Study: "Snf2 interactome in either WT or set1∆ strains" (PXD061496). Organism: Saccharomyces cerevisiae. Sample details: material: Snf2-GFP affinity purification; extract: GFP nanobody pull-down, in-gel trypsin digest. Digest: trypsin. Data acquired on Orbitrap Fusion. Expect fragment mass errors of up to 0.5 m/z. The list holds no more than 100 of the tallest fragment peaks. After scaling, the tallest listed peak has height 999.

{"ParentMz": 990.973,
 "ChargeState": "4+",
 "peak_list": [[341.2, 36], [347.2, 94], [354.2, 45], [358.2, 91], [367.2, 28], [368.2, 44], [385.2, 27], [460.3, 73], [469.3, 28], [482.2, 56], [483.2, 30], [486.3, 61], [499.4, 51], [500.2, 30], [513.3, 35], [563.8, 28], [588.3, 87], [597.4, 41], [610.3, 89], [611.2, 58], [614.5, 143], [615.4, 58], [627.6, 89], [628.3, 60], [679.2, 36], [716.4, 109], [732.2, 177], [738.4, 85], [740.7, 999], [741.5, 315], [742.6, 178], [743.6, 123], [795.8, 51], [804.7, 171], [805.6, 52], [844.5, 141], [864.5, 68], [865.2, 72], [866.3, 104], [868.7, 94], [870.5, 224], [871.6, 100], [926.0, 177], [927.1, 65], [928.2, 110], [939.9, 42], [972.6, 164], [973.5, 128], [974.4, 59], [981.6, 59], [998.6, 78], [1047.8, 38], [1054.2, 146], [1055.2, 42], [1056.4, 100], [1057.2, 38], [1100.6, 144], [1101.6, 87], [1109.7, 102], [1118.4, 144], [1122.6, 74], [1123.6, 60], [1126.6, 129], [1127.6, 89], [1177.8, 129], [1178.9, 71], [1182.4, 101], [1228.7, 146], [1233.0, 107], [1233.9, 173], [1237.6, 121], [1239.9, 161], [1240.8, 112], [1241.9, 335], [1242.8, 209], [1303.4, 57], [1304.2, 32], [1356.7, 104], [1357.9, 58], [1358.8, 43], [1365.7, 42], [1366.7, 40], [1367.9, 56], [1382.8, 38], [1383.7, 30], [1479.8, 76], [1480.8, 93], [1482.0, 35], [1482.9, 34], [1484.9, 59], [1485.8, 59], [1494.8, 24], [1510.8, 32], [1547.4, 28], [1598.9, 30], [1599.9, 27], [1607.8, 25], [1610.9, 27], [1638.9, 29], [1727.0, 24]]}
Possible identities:
  FQALQQQQ(deam)QQQQNQQQQNQQPQQQQQQQQNPK (prob. 20%)
  FQALQQQQQQQQNQQQQN(deam)QQPQQQQQQQQNPK (prob. 15%)
  FQALQQQQQ(deam)QQQNQQQQNQQPQQQQQQQQNPK (prob. 5%)
  FQALQQQQQQQQNQQQQNQ(deam)QPQQQQQQQQNPK (prob. 5%)
  other (prob. 55%)
The doubt is over which residue is modified.
Matched peaks (best match): y3 +NPK at 358.2, y4 +Q at 486.3, y5 +Q at 614.5, y7 +QQ at 870.5, y8 +Q at 998.6, y9 +Q at 1126.6, y9²⁺ at 563.8, y11 +QQ at 1382.8, y12 +P at 1479.8, y12²⁺ at 740.7, y13 +Q at 1607.8, y13²⁺ at 804.7, y14²⁺ +Q at 868.7, y24²⁺ at 1494.8, b3 +FQA at 347.2, b4 +L at 460.3, b5 +Q at 588.3, b6 +Q at 716.4, b7 +Q at 844.5, b17²⁺ at 1056.4, b19²⁺ +NQ at 1177.8, b20²⁺ +Q at 1241.9, y3-NH3 at 341.2, y4-NH3 at 469.3, y5-NH3 at 597.4, y10-NH3 at 1237.6, y11-NH3 at 1365.7, y5 iso1 at 615.4, y7 iso1 at 871.6, y9 iso1 at 1127.6, y11 iso1 at 1383.7